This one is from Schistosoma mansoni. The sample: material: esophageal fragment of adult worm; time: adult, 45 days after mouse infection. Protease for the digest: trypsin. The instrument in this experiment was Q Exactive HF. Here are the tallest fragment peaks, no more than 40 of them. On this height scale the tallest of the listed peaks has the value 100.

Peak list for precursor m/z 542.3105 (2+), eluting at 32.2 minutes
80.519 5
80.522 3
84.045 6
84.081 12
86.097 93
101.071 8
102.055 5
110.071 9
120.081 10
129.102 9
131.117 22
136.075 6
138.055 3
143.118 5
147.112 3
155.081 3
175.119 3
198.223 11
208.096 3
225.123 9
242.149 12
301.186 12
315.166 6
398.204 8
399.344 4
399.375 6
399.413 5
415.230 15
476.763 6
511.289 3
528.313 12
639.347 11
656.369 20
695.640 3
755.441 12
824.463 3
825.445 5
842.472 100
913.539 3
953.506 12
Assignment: IQSVQINGPK
Reliability: 0.99
PTMs: none
Calculated mass: 1082.6084 Da
Precursor mass error: -1.8 ppm
Intensity explained: 78%
Protein match: Putative thioredoxin-like protein (G4VMK4)
Taxon: Schistosoma mansoni
Labelled peaks: 84.045 [immonium Q-NH3] | 84.081 [immonium K-NH3] | 86.097 [immonium L/I] | 101.071 [immonium Q] | 129.102 [y1-H2O+] | 147.112 [y1+] | 155.081 [internal GP] | 225.123 [b2-NH3+] | 242.149 [b2+] | 301.186 [y3+] | 315.166 [internal QSV] | 398.204 [y4-NH3+] | 415.230 [y4+] | 476.763 [y9-H2O++] | 511.289 [y5-NH3+] | 528.313 [y5+] | 639.347 [y6-NH3+] | 656.369 [y6+] | 755.441 [y7+] | 824.463 [y8-H2O+] | 825.445 [y8-NH3+] | 842.472 [y8+] | 953.506 [y9-NH3+]